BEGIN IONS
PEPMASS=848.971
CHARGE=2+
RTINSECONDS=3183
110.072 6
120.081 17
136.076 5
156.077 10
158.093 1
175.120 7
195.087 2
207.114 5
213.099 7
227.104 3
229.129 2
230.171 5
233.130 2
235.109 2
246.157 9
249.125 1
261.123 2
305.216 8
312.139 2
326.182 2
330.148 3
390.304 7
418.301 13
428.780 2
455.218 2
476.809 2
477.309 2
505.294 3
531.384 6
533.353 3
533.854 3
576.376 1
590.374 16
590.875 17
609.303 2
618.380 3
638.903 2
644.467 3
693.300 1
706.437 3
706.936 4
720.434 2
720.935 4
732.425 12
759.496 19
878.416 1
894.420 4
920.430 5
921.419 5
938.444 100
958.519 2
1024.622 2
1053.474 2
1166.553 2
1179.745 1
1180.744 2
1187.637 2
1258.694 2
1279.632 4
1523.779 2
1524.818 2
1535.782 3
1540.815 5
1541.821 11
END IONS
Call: (tmtpro)-IILDPMTFSEAR
Confidence: 0.99
Molecular formula: C70[13C]7H126N16[15N]2O22S; Matched intensity: 58%; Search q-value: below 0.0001; Protein's organism: Mus musculus; Residues the ladder does not order: P5-T7, F8-E10
Fragment annotation:
175.120  y1+
246.157  y2+
609.303  y5+
938.444  y8+
1053.474  y9+
1166.553  y10+
1279.632  y11+
418.301  b1+
531.384  b2+
644.467  b3+
759.496  b4+
158.093  y1-NH3+
229.129  y2-NH3+
920.430  y8-H2O+
921.419  y8-NH3+
390.304  a1+
207.114  int. FS-CO
235.109  int. FS
249.125  int. TF
312.139  int. PMT-H2O
330.148  int. PMT
120.081  Imm-F
305.216  tag ion

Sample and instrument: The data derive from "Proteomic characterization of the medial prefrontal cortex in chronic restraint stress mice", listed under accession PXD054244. The sample under study is from Mus musculus. The protease here was trypsin. MS instrument: Orbitrap Fusion Lumos.